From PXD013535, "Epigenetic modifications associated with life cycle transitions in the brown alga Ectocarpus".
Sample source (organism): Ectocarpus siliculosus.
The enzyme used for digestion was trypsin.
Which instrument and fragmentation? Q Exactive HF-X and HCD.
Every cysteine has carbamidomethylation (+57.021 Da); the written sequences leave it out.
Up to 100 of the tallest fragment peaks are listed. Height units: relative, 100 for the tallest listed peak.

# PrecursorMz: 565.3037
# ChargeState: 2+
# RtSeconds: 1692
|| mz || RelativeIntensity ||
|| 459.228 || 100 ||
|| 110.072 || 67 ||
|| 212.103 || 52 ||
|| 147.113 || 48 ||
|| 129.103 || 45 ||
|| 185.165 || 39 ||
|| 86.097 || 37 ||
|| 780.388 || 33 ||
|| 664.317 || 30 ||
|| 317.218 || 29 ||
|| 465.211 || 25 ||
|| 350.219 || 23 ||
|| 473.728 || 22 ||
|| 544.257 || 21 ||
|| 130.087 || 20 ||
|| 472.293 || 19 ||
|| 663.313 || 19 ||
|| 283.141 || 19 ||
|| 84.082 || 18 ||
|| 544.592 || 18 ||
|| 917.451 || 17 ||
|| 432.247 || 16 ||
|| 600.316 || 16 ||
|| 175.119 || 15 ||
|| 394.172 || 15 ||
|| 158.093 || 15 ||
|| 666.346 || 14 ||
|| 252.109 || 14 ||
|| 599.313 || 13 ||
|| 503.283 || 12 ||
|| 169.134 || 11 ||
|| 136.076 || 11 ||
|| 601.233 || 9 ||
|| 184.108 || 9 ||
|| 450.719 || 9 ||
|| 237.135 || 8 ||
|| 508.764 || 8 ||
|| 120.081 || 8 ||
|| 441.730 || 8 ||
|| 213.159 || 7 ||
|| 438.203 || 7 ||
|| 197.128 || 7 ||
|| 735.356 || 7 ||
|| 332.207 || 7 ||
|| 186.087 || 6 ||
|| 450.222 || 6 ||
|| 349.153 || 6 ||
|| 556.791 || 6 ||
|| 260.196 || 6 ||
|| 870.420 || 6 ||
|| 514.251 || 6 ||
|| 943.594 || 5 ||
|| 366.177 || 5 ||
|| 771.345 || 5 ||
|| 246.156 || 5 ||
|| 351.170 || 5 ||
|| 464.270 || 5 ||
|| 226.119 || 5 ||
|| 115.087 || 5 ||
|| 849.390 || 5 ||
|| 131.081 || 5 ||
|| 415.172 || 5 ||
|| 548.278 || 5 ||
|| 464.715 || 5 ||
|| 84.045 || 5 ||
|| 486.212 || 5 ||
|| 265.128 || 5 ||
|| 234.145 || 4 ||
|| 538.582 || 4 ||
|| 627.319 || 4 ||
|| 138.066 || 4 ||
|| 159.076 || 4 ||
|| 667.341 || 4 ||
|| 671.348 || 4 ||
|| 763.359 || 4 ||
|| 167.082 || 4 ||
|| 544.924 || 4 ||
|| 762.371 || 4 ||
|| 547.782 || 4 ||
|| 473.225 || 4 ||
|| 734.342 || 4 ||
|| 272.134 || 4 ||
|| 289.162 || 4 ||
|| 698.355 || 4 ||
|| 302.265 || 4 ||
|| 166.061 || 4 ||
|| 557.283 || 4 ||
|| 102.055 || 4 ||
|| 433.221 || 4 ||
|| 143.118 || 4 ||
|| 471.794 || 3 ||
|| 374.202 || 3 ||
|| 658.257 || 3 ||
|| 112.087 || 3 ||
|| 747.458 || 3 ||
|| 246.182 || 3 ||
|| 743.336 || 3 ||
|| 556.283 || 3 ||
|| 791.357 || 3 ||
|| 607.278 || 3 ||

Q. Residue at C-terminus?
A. It is lysine (K).

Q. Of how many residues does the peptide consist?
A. 10 amino acid residues.

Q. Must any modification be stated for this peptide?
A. Affirmative: deamidation on N7.

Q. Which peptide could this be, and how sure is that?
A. LVHNYAN[Deamidated]GLK (confidence 0.99)

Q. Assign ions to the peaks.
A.
ion	m/z
y1	147.11
y2	260.20
y3	317.22
y4	432.25
y5	503.28
y6	666.35
y7	780.39
y8	917.45
y8++	459.23
y9++	508.76
b2	213.16
b3	350.22
b4	464.27
b5	627.32
b6	698.36
b8	870.42
y1-H2O	129.10
y1-NH3	130.09
y7-NH3	763.36
y8-NH3++	450.72
b3-H2O	332.21
a2	185.17
precursor-NH3++	556.79
int VH	237.14
int HN	252.11
int NYA	349.15
int HNY	415.17
int HNYA	486.21
immonium K-NH3	84.08
immonium L/I	86.10
immonium H	110.07
immonium Y	136.08

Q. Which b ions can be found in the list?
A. b2, b3, b4, b5, b6 and b8.